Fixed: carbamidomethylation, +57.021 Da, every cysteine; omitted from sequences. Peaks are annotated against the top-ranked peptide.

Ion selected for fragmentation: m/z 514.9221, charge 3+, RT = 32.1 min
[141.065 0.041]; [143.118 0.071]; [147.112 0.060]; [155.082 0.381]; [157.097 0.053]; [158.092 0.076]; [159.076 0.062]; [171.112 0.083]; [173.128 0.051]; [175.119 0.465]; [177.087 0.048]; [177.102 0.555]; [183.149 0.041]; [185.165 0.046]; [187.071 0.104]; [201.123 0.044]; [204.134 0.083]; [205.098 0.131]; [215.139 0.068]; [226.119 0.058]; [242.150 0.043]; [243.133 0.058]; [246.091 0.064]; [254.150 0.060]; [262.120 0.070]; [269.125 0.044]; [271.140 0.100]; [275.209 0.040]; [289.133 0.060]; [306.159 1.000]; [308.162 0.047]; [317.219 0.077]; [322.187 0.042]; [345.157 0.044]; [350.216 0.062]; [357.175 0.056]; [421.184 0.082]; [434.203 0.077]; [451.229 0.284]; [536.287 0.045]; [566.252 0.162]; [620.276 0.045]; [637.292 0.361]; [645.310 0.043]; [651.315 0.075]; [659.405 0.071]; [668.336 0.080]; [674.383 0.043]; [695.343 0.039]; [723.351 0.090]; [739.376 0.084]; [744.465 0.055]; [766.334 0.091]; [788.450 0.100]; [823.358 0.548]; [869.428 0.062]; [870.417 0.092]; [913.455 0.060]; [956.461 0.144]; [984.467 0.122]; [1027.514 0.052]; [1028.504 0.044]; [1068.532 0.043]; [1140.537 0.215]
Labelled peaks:
mz,ion
306.159,y2
175.119,y1
155.082,b2
956.461,y8-17
271.140,internal-GVN
723.351,y13^2
421.184,y3
668.336,internal-PLRADD
158.092,y1-17
289.133,y2-17
254.150,b3
345.157,internal-VNM
645.310,y11^2
Candidate: PGVNMAPLRADDMR
Assignment confidence: probable, 90%
Modified residues: none | Formula: C63H107N21O20S2 | Calculated monoisotopic mass: 1541.7443 Da | Explained intensity: 35% | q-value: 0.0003 | Precursor neutral mass: 1541.744 Da
Probably co-isolated: GFGEADFER, 2+, precursor 514.23. Ions: b2 205.098, b3 262.120, y3 451.229, y5 637.292, y6 766.334, y7 823.358

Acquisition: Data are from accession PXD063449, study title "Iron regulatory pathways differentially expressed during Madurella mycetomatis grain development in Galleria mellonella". Sample species: Madurella mycetomatis. Peptides were produced with trypsin as the protease. The instrument was Q Exactive, and the fragmentation method was HCD.